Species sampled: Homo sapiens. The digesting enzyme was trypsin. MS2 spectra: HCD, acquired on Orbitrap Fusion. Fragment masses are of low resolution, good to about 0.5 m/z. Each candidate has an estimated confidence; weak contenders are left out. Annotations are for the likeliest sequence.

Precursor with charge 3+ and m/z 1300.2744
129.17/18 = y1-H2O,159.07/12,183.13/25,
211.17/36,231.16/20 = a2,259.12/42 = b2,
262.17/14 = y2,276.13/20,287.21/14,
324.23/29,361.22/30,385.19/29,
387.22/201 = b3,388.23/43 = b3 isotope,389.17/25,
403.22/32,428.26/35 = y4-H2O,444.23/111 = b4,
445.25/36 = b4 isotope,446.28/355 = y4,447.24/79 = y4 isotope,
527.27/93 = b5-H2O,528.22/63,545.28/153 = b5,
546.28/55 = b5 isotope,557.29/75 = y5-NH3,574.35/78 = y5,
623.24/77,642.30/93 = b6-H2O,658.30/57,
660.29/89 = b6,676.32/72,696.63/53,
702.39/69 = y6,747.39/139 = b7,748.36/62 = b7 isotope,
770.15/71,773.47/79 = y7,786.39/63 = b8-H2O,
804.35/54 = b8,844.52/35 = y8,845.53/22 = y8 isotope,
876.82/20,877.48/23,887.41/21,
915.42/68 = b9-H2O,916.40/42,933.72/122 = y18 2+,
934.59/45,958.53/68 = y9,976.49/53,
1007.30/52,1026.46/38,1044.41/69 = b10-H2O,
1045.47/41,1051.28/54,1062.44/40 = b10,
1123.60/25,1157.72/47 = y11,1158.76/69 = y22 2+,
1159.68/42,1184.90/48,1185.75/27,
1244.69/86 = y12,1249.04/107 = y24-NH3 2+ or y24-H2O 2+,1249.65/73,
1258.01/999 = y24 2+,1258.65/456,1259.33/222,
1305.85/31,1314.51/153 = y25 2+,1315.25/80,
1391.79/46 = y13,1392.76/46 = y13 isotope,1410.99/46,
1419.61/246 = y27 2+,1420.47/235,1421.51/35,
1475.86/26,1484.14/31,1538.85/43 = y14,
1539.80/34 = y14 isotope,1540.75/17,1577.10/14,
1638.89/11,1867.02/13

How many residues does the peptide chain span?
37 residues in total.

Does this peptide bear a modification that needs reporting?
Yes. Mods: cyclisation to pyroglutamate on the N-terminus.

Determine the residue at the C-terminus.
Lysine, K.

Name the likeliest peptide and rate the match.
[-17.0265]-QFQGTDSGEEPLLPTSESFGGNVFFSAQNAAKQPSDK (0.99)

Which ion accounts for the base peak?
The ion y24 2+ gives the peak at m/z 1258.01; it corresponds to the last 24 residues (PTSESFGGNVFFSAQNAAKQPSDK), charge 2+.

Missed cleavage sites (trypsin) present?
1: after K32.

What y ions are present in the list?
y2, y4, y5, y6, y7, y8, y9, y11, y12, y13, y14, y18, y22, y24, y25 and y27.

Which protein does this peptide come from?
Proliferation marker protein Ki-67 (MKI67, P46013), residues 787 to 823.